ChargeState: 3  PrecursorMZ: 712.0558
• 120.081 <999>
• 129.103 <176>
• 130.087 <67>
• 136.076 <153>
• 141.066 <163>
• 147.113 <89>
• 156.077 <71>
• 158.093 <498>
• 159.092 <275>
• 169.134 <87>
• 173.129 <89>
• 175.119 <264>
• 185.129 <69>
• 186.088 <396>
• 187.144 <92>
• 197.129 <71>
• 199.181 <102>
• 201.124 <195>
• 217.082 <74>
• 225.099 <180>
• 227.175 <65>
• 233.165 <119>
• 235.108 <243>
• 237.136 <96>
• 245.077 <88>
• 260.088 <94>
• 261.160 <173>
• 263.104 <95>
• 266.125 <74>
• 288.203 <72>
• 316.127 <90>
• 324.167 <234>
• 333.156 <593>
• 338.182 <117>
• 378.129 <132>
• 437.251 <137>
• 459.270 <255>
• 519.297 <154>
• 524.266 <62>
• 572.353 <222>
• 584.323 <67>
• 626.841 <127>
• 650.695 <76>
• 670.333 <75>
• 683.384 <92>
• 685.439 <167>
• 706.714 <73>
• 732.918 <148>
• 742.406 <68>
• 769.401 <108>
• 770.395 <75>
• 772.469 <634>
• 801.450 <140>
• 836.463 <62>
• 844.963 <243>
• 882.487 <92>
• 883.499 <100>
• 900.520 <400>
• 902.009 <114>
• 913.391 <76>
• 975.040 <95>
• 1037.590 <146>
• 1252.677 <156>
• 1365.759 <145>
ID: NAFLSHVISQHQSLLGNIR (prob. 99%)
Mods: none
Chemical formula: C94H152N30O27
Precursor error: +0.6 ppm
Backbone bonds with an ion: 15 of 18
Species: Mus musculus
Measured neutral mass: 2133.146 Da
Order taken from the database: N1-A2, S9-Q10, G16-N17
Marked peaks: y1 = 175.119, y2 = 288.203, y4 = 459.270, y5 = 572.353, y6 = 685.439, y7 = 772.469, y8 = 900.520, y9 = 1037.590, y9++ = 519.297, y11 = 1252.677, y11++ = 626.841, y12 = 1365.759, y12++ = 683.384, y13++ = 732.918, y14++ = 801.450, y15++ = 844.963, y17++ = 975.040, b2 = 186.088, b3 = 333.156, b6 = 670.333, b7 = 769.401, b8 = 882.487, y8-NH3 = 883.499, b3-NH3 = 316.127, a2 = 158.093, internal LS-CO = 173.129, internal LL-CO = 199.181, internal LS = 201.124, internal SH = 225.099, internal LL = 227.175, internal FL-CO = 233.165, internal HV = 237.136, internal FL = 261.160, internal QH = 266.125, internal SHV = 324.167, internal LSH = 338.182, internal LSHV = 437.251, immonium F = 120.081

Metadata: Derived from Mus musculus. Conditions of this sample: material: kidney mitochondrial membranes; genotype: Ndufs4 knockout (-/-); health: Leigh syndrome model; time: age 4-5 weeks. Protease: trypsin. Peptides were fragmented with HCD and the spectra were recorded on Q Exactive HF.